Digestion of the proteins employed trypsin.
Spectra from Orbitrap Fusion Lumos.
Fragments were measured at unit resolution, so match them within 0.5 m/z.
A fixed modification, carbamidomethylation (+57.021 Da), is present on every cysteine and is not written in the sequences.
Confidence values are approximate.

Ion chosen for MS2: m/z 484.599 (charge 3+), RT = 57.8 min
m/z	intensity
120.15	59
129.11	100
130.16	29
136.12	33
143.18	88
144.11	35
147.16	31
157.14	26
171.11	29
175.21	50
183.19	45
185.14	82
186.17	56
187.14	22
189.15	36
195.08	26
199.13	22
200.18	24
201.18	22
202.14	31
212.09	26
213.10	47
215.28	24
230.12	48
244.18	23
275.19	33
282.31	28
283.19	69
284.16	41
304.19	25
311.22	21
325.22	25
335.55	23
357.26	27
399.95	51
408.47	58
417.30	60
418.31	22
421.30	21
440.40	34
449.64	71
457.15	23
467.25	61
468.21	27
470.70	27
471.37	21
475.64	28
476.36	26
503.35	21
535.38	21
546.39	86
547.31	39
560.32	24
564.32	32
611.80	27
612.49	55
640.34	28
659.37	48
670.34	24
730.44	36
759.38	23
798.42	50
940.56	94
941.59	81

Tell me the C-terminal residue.
It is arginine (R).

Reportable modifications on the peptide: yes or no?
None.

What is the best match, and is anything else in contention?
DNPGKPLALEIER (confident, 99%)

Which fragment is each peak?
175.21 (y1), 304.19 (y2), 417.30 (y3), 546.39 (y4), 659.37 (y5), 730.44 (y6), 940.56 (y8), 470.70 (y8 2+), 611.80 (y11 2+), 408.47 (y11 3+), 230.12 (b2), 157.14 (y1-H2O), 212.09 (b2-H2O), 202.14 (a2), 418.31 (y3 iso1), 547.31 (y4 iso1)